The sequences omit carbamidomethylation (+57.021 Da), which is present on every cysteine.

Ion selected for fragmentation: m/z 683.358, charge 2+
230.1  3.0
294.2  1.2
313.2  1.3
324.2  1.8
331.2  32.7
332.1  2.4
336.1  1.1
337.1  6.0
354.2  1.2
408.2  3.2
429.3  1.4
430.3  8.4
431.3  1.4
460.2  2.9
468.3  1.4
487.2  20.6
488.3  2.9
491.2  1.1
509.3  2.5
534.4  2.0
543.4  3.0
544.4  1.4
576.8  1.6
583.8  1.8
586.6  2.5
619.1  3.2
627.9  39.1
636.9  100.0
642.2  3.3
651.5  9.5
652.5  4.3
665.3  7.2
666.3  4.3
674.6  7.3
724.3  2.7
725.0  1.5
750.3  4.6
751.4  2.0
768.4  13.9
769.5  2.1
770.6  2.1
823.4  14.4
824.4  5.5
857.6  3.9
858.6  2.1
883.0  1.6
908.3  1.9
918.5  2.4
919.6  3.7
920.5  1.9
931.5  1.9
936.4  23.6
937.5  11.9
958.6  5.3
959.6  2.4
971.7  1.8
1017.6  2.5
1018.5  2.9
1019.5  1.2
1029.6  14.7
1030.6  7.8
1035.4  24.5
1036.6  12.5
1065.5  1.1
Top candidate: [Delta:H(2)C(2)]-YM[Oxidation]ATSQVLVPSK
ID confidence: 90%
Share of listed intensity explained: 42%
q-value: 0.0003
Residues the ladder does not order: Y1-M2, S5-Q6, P10-K12
Ion assignments:
mz,ion
331.2,y3
337.1,b2
408.2,b3
430.3,y4
431.3,y4 isotope
509.3,b4
543.4,y5
544.4,y5 isotope
724.3,b6
823.4,b7
824.4,b7 isotope
857.6,y8
858.6,y8 isotope
918.5,b8-H2O
936.4,b8
937.5,b8 isotope
958.6,y9
959.6,y9 isotope
1017.6,b9-H2O
1018.5,b9-NH3
1019.5,b9-NH3 isotope
1029.6,y10
1030.6,y10 isotope
1035.4,b9
1036.6,b9 isotope

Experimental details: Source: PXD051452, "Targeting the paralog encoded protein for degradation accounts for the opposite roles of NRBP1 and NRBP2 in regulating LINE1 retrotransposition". The sample was sourced from Homo sapiens. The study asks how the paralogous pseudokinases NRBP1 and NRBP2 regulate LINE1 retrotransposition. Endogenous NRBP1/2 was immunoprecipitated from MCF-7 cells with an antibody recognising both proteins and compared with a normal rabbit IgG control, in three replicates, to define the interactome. Proteins were cut into peptides with trypsin. Expect fragment mass errors of up to 0.5 m/z.